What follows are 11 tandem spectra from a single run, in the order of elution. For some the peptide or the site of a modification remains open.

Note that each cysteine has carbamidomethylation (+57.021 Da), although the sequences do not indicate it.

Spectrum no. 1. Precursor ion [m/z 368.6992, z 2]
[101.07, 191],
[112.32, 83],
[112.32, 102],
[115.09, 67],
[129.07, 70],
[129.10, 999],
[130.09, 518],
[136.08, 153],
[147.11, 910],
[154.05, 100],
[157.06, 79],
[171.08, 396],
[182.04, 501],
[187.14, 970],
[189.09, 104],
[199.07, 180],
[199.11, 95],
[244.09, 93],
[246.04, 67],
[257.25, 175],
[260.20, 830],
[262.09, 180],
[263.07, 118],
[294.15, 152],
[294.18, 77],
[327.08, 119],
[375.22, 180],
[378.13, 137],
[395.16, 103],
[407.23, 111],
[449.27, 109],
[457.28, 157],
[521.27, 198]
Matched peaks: no ion series assigned
Proposed peptide: unknown

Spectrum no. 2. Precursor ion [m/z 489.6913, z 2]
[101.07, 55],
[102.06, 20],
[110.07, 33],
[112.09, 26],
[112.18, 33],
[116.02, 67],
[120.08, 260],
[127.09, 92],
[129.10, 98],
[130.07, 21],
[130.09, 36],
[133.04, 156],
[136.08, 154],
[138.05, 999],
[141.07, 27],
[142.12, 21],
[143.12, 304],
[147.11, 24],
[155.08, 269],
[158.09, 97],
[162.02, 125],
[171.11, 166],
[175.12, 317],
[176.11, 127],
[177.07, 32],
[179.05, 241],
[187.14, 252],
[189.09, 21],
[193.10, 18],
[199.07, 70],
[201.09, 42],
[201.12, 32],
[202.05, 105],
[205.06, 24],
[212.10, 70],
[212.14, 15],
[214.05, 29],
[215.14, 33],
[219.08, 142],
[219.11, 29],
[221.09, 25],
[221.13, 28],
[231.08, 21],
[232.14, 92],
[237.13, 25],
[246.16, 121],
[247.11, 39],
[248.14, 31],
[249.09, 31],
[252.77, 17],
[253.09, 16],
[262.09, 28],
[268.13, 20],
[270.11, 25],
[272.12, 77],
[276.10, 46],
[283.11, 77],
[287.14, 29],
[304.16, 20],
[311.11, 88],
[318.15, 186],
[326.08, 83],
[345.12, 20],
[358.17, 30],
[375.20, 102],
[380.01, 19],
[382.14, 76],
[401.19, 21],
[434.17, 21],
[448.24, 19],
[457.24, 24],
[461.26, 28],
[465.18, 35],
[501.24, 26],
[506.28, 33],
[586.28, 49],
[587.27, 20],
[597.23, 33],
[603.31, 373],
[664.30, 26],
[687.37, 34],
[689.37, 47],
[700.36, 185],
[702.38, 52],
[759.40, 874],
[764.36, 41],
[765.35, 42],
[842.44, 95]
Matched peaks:
- y(1) +C, 179.05
- y(2) +M[+15.9949], 326.08
- b(2) +AV, 171.11
- b(3) +M[+15.9949], 318.15
- y(2)-CH4SO, 262.09
- y(4)-CH4SO, 434.17
- y(5)-CH4SO, 597.23
- a(2), 143.12
- immonium C(cam), 133.04
- immonium Y, 136.08
Proposed peptide: AVM[+15.9949]YATM[+15.9949]C - 0.25

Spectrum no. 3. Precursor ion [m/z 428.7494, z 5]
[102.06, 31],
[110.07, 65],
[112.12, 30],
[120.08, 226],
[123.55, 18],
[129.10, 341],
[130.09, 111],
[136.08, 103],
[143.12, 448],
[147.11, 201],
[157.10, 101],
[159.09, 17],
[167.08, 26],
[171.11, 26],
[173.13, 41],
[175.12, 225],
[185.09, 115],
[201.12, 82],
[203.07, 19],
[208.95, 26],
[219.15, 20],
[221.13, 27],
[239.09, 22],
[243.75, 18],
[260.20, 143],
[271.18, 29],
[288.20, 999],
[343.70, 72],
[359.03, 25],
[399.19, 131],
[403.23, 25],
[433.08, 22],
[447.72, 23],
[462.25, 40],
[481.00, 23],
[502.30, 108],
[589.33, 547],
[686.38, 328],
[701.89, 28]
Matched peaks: no ion series assigned
Proposed peptide: unassigned

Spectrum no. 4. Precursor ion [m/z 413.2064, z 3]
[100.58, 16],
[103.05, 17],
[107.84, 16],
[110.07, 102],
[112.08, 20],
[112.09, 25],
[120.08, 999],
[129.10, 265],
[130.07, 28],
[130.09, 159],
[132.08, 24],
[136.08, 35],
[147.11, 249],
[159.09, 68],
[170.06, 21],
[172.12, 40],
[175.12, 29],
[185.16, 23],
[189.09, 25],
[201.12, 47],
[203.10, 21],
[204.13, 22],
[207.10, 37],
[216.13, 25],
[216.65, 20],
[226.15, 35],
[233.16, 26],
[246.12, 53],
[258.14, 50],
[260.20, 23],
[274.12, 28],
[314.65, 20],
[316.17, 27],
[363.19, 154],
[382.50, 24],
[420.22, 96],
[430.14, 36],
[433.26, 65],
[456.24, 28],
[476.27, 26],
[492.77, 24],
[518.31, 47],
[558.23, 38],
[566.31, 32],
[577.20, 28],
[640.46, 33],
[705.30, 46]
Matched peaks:
- y(1) +K, 147.11
- y(3) +SW, 420.22
- b(2) +KP, 226.15
- b(5) +CGD, 558.23
- b(6) +F, 705.30
- y(1)-H2O, 129.10
- y(1)-NH3, 130.09
- y(2)-NH3, 316.17
- internal LS, 201.12
- internal SW-CO, 246.12
- internal SW, 274.12
- internal PCGD, 430.14
- immonium F, 120.08
- immonium W, 159.09
Proposed peptide: KPCGDFLSWK - 0.75

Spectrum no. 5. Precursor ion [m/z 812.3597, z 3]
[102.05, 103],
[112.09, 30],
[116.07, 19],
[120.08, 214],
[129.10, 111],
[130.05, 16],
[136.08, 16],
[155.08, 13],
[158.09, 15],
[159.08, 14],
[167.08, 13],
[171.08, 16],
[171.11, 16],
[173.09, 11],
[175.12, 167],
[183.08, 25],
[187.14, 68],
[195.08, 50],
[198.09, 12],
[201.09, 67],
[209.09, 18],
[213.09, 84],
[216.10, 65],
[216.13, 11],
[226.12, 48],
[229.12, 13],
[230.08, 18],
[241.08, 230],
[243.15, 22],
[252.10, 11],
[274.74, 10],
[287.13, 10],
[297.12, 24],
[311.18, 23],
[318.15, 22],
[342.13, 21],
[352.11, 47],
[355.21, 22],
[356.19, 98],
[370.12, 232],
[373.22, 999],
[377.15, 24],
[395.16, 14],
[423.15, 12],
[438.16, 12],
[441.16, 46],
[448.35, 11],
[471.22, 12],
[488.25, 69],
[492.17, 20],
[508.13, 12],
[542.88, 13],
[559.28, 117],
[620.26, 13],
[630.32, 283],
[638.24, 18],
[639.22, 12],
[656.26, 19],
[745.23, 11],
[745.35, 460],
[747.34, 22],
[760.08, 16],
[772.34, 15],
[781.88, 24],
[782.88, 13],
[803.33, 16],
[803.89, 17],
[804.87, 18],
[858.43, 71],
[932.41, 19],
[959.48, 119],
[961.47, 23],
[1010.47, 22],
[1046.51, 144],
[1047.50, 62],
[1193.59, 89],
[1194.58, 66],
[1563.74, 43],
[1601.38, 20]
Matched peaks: no ion series assigned
Proposed peptide: unassigned

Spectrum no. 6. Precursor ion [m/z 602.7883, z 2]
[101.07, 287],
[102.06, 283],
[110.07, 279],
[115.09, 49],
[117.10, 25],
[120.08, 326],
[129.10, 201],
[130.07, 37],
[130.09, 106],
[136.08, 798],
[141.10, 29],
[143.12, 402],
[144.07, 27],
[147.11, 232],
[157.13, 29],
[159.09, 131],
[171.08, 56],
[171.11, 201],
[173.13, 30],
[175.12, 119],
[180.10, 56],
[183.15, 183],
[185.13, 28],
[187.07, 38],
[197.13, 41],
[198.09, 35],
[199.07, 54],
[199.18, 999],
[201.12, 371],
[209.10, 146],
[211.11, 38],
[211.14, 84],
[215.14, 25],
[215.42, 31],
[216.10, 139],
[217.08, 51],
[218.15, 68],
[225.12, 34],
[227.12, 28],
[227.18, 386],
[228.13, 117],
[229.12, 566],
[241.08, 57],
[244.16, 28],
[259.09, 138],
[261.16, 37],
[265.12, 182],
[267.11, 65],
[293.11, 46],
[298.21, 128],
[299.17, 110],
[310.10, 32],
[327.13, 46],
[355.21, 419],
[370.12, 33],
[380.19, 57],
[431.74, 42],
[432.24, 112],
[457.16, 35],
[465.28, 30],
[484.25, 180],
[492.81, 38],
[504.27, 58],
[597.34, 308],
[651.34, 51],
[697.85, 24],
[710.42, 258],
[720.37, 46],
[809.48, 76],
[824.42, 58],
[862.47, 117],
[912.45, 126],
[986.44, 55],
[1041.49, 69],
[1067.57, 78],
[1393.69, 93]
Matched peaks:
- y(1) +R, 175.12
- y(4) +LSE, 504.27
- y(5) +F, 651.34
- y(7) +NF, 912.45
- y(8) +E, 1041.49
- b(2) +YE, 293.11
- a(2), 265.12
- immonium E, 102.06
- immonium F, 120.08
- immonium Y, 136.08
Proposed peptide: YENFFLSER - 0.45
Probable co-eluting peptide: LIAVQSEEEVLLEHAK [z=3] - y(1) 147.11, y(2) 218.15, b(2) 227.18, b(3) 298.21, y(3) 355.21, y(7) 809.48, y(9) 1067.57

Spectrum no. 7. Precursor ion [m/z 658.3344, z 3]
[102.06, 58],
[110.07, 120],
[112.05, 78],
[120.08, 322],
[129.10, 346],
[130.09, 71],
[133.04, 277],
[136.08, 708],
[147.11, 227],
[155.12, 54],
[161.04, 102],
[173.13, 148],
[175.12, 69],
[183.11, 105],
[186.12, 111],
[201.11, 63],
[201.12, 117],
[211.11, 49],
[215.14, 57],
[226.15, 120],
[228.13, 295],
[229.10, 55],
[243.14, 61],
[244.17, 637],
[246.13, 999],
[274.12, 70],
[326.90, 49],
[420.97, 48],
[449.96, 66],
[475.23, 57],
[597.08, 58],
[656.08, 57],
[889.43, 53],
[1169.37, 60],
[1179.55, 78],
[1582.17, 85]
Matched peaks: no ion series assigned
Proposed peptide: no reliable match

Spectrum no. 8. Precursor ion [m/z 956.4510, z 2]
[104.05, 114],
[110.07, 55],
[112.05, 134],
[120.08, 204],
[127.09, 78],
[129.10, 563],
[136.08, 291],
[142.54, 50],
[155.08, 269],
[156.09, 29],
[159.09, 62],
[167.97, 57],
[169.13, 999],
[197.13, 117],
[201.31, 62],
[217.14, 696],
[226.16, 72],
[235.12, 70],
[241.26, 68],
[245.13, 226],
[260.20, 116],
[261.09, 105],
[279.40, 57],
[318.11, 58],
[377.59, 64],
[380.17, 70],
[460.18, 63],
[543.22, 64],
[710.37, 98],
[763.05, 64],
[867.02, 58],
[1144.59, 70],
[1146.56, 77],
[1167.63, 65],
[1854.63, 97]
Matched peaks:
- y(2) +KI, 260.20
- y(6), 710.37
- y(9) +YCI, 1146.56
- b(2) +IM, 245.13
- a(2), 217.14
- internal MEG, 318.11
- internal CIGE, 460.18
- immonium M, 104.05
- immonium F, 120.08
- immonium Y, 136.08
Proposed peptide: IMEGSTFYCIGETYKI - 0.75

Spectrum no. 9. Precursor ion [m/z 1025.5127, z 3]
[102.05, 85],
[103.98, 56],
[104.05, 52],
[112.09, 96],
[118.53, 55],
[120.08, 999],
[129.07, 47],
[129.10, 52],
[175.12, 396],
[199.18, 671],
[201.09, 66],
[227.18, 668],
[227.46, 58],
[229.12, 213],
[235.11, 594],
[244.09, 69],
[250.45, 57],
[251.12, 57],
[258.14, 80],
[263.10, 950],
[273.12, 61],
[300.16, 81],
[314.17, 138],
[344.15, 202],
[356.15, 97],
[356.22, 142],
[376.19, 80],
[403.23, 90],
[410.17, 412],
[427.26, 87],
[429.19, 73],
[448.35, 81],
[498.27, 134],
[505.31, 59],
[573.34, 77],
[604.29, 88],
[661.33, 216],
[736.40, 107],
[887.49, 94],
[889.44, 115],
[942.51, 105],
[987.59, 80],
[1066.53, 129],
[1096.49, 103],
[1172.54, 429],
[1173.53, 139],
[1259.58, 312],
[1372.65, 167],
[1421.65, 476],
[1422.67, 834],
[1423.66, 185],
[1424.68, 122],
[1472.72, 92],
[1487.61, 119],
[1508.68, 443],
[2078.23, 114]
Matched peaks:
- y(4), 498.27
- y(5) +Y, 661.33
- y(7) +EV, 889.44
- y(10) +PAD, 1172.54
- y(11) +S, 1259.58
- y(12) +L, 1372.65
- y(25)^2+, 1424.68
- b(2) +IL, 227.18
- b(3) +E, 356.22
- b(4) +A, 427.26
- y(1)-H2O, 129.10
- y(26)-NH3^2+, 1472.72
- a(2), 199.18
- internal AID, 300.16
- internal LEA, 314.17
- internal DID, 344.15
- internal IDF, 376.19
- immonium F, 120.08
Proposed peptide: ILEAIDIDFIDESEVLSPADEVYHVDK - 0.90
Modifications: none | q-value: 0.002

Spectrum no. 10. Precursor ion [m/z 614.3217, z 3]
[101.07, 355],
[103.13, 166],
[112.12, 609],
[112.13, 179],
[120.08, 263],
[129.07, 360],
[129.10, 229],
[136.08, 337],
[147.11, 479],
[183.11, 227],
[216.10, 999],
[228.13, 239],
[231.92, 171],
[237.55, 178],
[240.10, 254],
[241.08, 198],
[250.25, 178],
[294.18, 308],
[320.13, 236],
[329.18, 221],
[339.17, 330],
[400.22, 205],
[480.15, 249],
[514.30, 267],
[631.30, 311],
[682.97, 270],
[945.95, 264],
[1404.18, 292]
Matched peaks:
- y(1) +K, 147.11
- y(2) +F, 294.18
- y(5) +SSY, 631.30
- b(2) +TN, 216.10
- b(3) +L, 329.18
- b(4) +A, 400.22
- y(1)-H2O, 129.10
- immonium Q, 101.07
- immonium F, 120.08
- immonium Y, 136.08
Proposed peptide: TNLAQEVVQQVSSYFK - 0.90
Modifications: none | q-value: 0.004

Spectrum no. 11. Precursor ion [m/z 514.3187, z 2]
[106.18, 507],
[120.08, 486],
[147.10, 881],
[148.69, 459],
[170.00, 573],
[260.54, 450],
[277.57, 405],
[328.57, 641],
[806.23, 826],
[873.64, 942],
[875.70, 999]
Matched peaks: no ion series assigned
Proposed peptide: no confident match

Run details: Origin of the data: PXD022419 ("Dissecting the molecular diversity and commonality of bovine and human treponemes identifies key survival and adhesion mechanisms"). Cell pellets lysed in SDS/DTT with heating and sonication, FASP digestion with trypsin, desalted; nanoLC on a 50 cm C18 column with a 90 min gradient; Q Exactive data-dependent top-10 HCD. Conditions of this sample: organism: Treponema pedis; material: cell pellet. For digestion, trypsin was used. The mass spectrometer used for acquisition was Q Exactive.